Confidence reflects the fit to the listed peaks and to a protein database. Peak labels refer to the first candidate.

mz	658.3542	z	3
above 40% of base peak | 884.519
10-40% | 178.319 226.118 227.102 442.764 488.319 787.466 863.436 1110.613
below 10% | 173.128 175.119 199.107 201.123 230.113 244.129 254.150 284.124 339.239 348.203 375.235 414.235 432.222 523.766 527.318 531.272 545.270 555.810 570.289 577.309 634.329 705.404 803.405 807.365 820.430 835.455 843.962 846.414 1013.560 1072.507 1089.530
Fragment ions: none
Best match: none found
Neutral mass: 1972.041 Da

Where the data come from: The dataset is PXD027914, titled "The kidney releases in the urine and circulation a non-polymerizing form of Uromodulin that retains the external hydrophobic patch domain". The peptides result from digestion with trypsin. MS/MS fragmentation: HCD.